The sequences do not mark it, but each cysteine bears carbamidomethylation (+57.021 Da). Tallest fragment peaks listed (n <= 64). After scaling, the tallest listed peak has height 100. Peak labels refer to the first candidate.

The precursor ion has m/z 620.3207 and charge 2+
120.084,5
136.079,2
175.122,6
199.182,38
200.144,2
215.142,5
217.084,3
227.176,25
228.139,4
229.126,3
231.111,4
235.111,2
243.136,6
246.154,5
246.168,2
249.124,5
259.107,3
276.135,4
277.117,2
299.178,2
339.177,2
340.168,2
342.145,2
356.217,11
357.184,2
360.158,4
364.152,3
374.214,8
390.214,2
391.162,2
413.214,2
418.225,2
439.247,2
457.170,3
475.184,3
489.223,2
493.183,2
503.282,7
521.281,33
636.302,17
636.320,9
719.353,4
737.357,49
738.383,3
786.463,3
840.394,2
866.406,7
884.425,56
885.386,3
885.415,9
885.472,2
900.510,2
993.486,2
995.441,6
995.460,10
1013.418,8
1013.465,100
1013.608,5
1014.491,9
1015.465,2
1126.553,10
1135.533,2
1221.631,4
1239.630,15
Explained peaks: y1 (175.122), a2 (199.182), b2 (227.176), y2-17 (229.126), internal-FT-18 (231.111), internal-LE (243.136), y2 (246.154), internal-FT (249.124), internal-EF-18 (259.107), internal-FQ (276.135), internal-EF (277.117), b3 (356.217), y3-17 (357.184), internal-FTD (364.152), y3 (374.214), internal-DFQ (391.162), b4 (503.282), y4 (521.281), y5 (636.302), b6 (719.353), y6 (737.357), y7-18 (866.406), y7 (884.425), y8-18 (995.460), y8 (1013.465), y9 (1126.553), p (1239.630)
Proposed sequence: LLEFTDFQAR
Assignment confidence: 0.99
PTMs: none | Chemical formula: C57H86N14O17 | Theoretical neutral mass: 1238.6295 Da | Error: -2.2 ppm | Intensity explained: 78% | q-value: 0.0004 | Source protein: Uncharacterized protein (TcWFU_003698, A0ABR4Q4I2) | Measured neutral mass: 1238.627 Da | Stretches of unproven order: none

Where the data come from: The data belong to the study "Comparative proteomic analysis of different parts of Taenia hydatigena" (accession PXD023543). Sample organism: Taenia hydatigena. Enzyme: trypsin. MS/MS acquired on TripleTOF 5600.